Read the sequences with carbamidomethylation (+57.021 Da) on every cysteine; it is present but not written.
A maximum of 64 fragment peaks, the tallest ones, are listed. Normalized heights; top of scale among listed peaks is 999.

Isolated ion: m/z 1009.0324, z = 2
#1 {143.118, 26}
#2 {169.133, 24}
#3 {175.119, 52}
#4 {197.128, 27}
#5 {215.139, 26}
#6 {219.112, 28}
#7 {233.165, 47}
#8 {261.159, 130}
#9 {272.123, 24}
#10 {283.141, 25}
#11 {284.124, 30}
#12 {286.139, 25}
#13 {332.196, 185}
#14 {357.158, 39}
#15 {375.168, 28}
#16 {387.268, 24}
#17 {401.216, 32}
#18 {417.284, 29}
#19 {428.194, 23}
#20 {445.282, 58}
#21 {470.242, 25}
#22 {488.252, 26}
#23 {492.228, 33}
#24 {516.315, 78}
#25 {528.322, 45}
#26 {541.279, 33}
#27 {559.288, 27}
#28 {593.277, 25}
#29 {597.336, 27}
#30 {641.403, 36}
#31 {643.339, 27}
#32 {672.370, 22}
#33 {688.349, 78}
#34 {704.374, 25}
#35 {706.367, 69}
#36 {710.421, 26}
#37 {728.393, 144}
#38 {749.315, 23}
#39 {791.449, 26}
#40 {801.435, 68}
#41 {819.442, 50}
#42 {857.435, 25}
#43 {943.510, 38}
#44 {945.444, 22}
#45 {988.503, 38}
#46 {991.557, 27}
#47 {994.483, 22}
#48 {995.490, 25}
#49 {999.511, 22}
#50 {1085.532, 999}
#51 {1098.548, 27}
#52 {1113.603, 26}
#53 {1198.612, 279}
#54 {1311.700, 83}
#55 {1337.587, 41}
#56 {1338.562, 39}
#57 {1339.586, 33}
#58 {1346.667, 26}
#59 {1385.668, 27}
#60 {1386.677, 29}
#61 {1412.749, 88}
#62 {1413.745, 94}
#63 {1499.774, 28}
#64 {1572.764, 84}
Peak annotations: 175.119 [y1]; 387.268 [y3]; 516.315 [y4]; 728.393 [y6]; 857.435 [y7]; 1085.532 [y9]; 1198.612 [y10]; 1311.700 [y11]; 1412.749 [y12]; 1572.764 [y13]; 261.159 [b2]; 332.196 [b3]; 445.282 [b4]; 706.367 [b6]; 819.442 [b7]; 688.349 [b6-H2O]; 801.435 [b7-H2O]; 233.165 [a2]; 417.284 [a4]; 791.449 [a7]; 197.128 [internal TI-H2O]; 215.139 [internal TI]; 219.112 [internal FA]; 357.158 [internal LCT-H2O]; 375.168 [internal LCT]; 488.252 [internal LCTI]; 492.228 [internal FALC]; 1413.745 [y12 M+1]
Suggested sequence: IFALCTIIPMEPDEVLR (prob. 99%)
Mods: only the fixed ones
Intensity explained: 74%
Protein: DNA polymerase epsilon catalytic subunit A (POLE, Q07864)
Position in protein: 478-494
Taxon: Homo sapiens

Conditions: Sample from Homo sapiens. Fragmentation type: HCD.